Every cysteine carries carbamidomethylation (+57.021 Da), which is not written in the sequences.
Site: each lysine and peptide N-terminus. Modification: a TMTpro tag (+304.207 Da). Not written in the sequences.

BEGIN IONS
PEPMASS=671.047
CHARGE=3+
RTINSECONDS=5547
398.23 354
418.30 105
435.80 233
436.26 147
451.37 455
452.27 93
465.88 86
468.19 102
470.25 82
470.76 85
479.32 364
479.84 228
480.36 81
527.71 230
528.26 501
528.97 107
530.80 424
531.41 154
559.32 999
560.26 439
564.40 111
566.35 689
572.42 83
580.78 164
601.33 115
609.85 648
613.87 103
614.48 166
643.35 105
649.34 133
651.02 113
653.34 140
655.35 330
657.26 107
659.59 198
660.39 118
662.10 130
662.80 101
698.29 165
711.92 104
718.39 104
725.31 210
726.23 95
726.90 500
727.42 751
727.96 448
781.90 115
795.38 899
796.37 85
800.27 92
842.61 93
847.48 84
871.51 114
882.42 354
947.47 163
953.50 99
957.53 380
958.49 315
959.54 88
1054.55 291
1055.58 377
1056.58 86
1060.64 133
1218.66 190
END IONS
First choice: LLGPNASPDGLIPWTR
Match confidence: 90%
Modified residues: only the fixed ones | Chemical formula: C86[13C]7H148N22[15N]2O25 | Monoisotopic mass: 2010.1223 Da | Source protein: Signal transducer and activator of transcription 1-alpha/beta (STAT1, P42224) | Residues: 526-541 | Order not fixed by the main ion series: G3-P8, D9-G10, P13-R16
Interpreted peaks: 559.32: y4, 727.42: b12^2, 560.26: y4 isotope, 957.53: y8 or b7, 479.32: y8^2, 1054.55: y9 or b8, 527.71: y9^2 or b8^2, 531.41: b2, 418.30: b1, 613.87: b10^2, 842.61: y7 or a6

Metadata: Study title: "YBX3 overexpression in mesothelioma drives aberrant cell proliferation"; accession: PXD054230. The sample under study is from Homo sapiens. OOPS (AGPC phase partition) interfaces and inputs solubilised in RapiGest, reduced, alkylated, trypsin digested, TMTpro labelled, high-pH reverse-phase fractionated; nano-LC C18 on Orbitrap Eclipse, DDA with TMT MS2/MS3. Sample details: material: cultured cells; mixed conditions: mesothelioma patient-derived cell lines 7T, 8T, 13T and healthy primary control cells. The protease here was trypsin. The fragmentation method was CID. Low-resolution MS/MS; allow 0.5 m/z on fragment masses.